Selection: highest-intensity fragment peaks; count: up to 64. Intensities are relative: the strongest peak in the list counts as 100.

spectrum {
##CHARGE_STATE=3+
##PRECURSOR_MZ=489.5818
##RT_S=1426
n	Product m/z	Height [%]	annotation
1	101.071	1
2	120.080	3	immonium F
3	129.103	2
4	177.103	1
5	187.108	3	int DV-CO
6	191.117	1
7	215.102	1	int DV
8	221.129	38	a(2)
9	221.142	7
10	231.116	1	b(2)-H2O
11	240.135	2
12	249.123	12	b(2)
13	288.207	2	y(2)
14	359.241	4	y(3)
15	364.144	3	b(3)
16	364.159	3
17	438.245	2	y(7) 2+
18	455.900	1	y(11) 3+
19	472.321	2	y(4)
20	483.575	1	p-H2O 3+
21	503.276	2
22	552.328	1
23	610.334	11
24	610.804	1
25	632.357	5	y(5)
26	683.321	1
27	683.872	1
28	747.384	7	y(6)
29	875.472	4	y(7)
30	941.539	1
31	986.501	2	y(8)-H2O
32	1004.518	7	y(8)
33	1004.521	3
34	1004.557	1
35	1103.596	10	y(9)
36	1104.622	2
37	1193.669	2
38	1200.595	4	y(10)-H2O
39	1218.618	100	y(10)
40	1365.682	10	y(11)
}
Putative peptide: TFDVEKDC(cam)IALR (confident, 99%)
Modifications: carbamidomethylation on C8; Calculated monoisotopic mass: 1465.7235 Da; Intensity explained: 83%; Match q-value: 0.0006; Source protein: Annexin (T265_08893, A0A074Z7L5); Protein positions: 24-35; Precursor neutral mass: 1465.724 Da; Residues whose order the peaks leave open: L11-R12

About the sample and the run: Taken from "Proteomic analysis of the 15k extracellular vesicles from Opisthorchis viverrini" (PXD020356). Source species: Opisthorchis viverrini. The study characterises the proteome of the larger extracellular vesicles (microvesicles pelleting at 15,000 g) released by the liver fluke Opisthorchis viverrini. Vesicles were split into surface-exposed peptides, luminal cargo and membrane-associated proteins, and each fraction was analysed by LC-MS/MS. 15k EVs trypsin-shaved for surface peptides; sonicated to release cargo; pellet solubilised in Triton X-100/SDS for membrane proteins; SDS-PAGE in-gel digestion; Zip-Tip desalting; nanoLC C18 3-40% acetonitrile gradient; TripleTOF 6600 positive-mode IDA. The sample: material: extracellular vesicles pelleting at 15,000 g (microvesicles); extract: EV cargo (luminal) proteins. The peptides result from digestion with trypsin. These spectra were measured on TripleTOF 6600.